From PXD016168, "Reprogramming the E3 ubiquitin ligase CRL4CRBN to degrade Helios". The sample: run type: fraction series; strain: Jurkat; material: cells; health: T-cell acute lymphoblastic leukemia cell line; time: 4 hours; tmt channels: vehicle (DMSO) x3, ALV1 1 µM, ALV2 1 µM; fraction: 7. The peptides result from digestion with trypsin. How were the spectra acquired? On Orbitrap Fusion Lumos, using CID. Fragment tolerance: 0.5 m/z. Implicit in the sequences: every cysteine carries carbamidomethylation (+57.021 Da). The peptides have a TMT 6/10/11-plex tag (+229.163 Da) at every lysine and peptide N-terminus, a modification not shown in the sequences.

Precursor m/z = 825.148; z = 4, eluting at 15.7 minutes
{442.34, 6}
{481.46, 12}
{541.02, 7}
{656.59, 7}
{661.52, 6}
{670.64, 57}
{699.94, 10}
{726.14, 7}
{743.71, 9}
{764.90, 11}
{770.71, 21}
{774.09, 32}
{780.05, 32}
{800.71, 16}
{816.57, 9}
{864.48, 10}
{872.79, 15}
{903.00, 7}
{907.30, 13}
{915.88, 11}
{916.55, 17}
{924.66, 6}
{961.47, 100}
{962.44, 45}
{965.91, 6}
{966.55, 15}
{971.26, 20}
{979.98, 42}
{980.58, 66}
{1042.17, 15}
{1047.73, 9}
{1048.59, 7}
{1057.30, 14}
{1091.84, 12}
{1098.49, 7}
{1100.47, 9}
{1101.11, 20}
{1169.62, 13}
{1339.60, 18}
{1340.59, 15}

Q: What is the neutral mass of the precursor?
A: It is 3296.563 Da, since (m/z − 1.00728) × 4 gives that value.

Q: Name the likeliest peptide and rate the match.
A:
- LVPRPGSGSSSGSSNSGSQPGSHPGSQSGSGER [0.99]

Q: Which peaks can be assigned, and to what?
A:
* 442.34 = b2
* 481.46 = y10 2+
* 541.02 = b9 2+
* 656.59 = b12 2+
* 670.64 = y14 2+
* 699.94 = b13 2+
* 743.71 = b14 2+
* 780.05 = b23 3+
* 800.71 = b15 2+
* 864.48 = y9
* 872.79 = b17 2+
* 903.00 = b27 3+
* 907.30 = y19 2+ or b18-H2O 2+
* 915.88 = b18 2+
* 961.47 = y10
* 962.44 = y10 isotope
* 971.26 = b19-H2O 2+
* 979.98 = b19 2+ or b30 3+
* 1042.17 = b32 3+
* 1098.49 = y11
* 1100.47 = b22 2+ or y24-H2O 2+
* 1339.60 = y14
* 1340.59 = y14 isotope